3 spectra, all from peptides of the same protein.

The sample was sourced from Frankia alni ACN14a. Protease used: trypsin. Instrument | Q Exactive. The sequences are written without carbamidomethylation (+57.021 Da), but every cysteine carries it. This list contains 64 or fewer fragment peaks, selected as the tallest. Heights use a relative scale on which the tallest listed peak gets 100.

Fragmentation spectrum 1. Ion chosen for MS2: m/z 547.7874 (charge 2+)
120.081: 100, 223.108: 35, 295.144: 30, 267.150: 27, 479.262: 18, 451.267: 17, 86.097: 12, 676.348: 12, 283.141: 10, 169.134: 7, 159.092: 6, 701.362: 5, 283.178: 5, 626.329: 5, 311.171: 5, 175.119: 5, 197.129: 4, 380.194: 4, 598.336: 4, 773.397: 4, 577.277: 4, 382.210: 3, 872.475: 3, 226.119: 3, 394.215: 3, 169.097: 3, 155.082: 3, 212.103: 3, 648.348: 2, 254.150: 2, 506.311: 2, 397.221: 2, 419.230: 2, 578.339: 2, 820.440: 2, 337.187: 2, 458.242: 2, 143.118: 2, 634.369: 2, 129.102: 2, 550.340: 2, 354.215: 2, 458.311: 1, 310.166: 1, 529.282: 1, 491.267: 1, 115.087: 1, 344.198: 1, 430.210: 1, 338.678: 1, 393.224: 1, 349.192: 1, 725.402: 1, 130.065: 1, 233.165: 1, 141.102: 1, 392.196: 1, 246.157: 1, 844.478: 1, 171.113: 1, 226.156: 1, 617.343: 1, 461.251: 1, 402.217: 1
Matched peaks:
| m/z | ion |
|---|---|
| 223.108 | y2 |
| 419.230 | y4 |
| 701.362 | y8 |
| 295.144 | b2 |
| 394.215 | b3 |
| 491.267 | b4 |
| 676.348 | b7 |
| 773.397 | b8 |
| 872.475 | b9 |
| 267.150 | a2 |
| 648.348 | a7 |
| 844.478 | a9 |
| 141.102 | internal PA-CO |
| 155.082 | internal GP |
| 169.097 | internal PA |
| 169.134 | internal VP-CO |
| 197.129 | internal VP |
| 212.103 | internal GGP |
| 226.119 | internal PAG |
| 254.150 | internal GPV |
| 283.141 | internal PAGG |
| 311.171 | internal GGPV |
| 344.198 | internal FVP |
| 380.194 | internal PAGGP |
| 479.262 | internal PAGGPV |
| 120.081 | immonium F |
Possible identities:
#1 FFVPAGGPVFG	near certain

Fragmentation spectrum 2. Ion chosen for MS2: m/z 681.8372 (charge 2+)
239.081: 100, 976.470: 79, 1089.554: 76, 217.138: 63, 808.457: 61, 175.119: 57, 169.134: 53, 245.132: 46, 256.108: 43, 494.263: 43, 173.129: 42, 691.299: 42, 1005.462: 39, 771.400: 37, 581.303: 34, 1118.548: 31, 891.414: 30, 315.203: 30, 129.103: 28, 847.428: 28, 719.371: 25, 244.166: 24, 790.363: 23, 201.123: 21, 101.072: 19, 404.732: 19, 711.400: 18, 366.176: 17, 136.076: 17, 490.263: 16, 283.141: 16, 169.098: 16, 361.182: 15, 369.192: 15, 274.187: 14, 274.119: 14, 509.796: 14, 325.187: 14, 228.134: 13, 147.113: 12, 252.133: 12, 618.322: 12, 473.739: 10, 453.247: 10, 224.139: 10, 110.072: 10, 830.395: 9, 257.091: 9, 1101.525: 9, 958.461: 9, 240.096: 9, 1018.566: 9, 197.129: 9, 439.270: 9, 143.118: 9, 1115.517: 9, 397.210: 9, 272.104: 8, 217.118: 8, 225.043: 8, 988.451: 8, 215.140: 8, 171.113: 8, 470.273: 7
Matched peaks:
| m/z | ion |
|---|---|
| 175.119 | y1 |
| 361.182 | y3 |
| 691.299 | y6 |
| 790.363 | y7 |
| 891.414 | y8 |
| 1005.462 | y9 |
| 1118.548 | y10 |
| 245.132 | b2 |
| 1101.525 | y10-NH3 |
| 217.138 | a2 |
Possible identities:
#1 LMLNTVNTDADR	near certain

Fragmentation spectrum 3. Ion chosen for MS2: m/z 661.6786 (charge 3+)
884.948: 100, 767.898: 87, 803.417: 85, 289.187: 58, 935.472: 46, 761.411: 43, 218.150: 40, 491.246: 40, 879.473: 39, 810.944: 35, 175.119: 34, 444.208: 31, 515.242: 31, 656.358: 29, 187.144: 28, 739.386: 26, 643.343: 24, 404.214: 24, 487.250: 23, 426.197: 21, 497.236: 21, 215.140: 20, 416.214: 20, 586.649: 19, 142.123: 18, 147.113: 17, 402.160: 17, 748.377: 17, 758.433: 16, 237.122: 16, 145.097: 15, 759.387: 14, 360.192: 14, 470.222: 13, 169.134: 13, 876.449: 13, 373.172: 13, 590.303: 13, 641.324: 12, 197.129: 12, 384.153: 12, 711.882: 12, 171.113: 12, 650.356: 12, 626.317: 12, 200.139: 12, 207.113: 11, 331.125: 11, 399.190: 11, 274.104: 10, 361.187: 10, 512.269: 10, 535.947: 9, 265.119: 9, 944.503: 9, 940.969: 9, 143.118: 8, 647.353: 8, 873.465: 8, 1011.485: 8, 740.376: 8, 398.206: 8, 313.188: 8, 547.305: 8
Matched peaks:
| m/z | ion |
|---|---|
| 175.119 | y1 |
| 758.433 | y6 |
| 873.465 | y7 |
| 641.324 | y10++ |
| 739.386 | y12++ |
| 767.898 | y13++ |
| 803.417 | y14++ |
| 535.947 | y14+++ |
| 884.948 | y15++ |
| 590.303 | y15+++ |
| 935.472 | y16++ |
| 215.140 | b2 |
| 759.387 | y13-NH3++ |
| 197.129 | b2-H2O |
| 360.192 | b3-H2O |
| 187.144 | a2 |
Possible identities:
#1 LTYAGPVHDRDFHVTVR	near certain

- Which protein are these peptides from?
  histidine kinase (FRAAL5212, Q0RFA2).

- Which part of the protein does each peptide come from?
  LTYAGPVHDRDFHVTVR (114-130), LMLNTVNTDADR (197-208), FFVPAGGPVFG (371-381).

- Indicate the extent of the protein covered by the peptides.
  The coverage comes to 40 of 381 residues, or 10%.